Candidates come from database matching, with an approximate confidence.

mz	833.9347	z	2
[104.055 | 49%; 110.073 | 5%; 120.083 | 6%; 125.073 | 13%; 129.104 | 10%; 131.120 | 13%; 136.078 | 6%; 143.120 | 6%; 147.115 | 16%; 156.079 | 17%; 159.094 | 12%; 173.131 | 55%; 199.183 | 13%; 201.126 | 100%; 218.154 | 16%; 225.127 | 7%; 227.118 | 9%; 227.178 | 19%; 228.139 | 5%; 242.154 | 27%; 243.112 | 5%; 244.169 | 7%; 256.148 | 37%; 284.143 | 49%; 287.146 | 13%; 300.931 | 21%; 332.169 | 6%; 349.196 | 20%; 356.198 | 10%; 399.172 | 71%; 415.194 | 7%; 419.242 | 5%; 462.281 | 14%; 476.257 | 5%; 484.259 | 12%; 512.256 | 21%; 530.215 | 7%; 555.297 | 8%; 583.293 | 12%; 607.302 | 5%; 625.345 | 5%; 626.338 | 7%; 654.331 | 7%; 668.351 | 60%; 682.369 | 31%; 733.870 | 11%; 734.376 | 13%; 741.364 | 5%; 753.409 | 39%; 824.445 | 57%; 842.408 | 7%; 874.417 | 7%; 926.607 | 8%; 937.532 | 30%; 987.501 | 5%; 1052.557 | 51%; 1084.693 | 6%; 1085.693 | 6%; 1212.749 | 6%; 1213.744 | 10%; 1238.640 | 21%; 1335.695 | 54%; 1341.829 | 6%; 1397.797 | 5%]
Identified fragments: y1 +K = 147.115, y2 +A = 218.154, y3 +M = 349.196, y4 +I = 462.281, y5 +Y = 625.345, y6 +G = 682.369, y7 +A = 753.409, y8 +A = 824.445, y9 +I = 937.532, y10 +D = 1052.557, y11 +W = 1238.640, y12 +P = 1335.695, y12++ = 668.351, y13++ +M = 733.870, b2 +SL = 201.126, b3 +M = 332.169, y1-H2O = 129.104, a2 = 173.131, int. PW-CO = 256.148, int. PW = 284.143, int. PWD = 399.172, int. PWDI = 512.256, int. MPWD = 530.215, int. PWDIA = 583.293, int. PWDIAA = 654.331, immonium M = 104.055, immonium Y = 136.078, immonium W = 159.094, y13++ iso1 = 734.376
Likeliest peptide: SLMPWDIAAGYIMAK
Estimated confidence: high
Runners-up: none
Modified residues: none
Molecular formula: C77H119N17O20S2
Precursor error: +17.4 ppm
Explained intensity: 74%
Bonds covered: 13 of 14
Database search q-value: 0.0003
Neutral mass: 1665.855 Da

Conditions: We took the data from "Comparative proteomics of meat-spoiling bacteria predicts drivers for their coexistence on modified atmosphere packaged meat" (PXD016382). Experimental condition: material: bacterial cells; medium: meat simulation medium; time: exponential growth phase. The digestion used trypsin. Instrument used: Q Exactive HF-X. Fragmentation used: HCD.